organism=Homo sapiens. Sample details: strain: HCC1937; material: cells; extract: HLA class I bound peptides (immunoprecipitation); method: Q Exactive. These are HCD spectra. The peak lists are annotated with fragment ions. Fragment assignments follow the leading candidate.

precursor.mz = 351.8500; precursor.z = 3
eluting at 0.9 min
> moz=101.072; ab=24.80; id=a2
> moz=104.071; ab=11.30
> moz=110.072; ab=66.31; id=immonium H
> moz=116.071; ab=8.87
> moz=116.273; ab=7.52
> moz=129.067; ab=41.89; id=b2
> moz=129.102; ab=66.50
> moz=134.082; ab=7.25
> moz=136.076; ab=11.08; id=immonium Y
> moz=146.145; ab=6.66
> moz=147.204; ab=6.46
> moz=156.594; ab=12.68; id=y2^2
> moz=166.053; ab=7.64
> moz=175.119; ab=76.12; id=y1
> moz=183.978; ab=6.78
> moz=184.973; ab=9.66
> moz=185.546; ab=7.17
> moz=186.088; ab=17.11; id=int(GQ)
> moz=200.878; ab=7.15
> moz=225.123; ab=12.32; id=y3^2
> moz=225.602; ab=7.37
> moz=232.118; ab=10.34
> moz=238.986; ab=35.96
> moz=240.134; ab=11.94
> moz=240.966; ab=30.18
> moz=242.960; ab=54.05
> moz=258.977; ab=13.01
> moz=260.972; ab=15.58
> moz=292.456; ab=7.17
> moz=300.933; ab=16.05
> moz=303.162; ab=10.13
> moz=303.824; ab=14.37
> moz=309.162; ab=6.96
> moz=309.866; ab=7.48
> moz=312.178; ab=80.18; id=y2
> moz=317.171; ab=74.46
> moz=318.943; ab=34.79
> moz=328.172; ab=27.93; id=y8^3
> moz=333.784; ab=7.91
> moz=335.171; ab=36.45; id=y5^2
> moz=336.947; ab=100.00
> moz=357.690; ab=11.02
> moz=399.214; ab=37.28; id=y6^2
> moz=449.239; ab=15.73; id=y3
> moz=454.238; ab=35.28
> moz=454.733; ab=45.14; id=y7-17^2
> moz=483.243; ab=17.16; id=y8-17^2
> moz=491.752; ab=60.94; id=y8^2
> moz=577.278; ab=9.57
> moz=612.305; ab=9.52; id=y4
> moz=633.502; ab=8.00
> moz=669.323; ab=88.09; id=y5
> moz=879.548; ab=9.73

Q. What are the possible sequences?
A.
1. AGQKGYHHR, 99%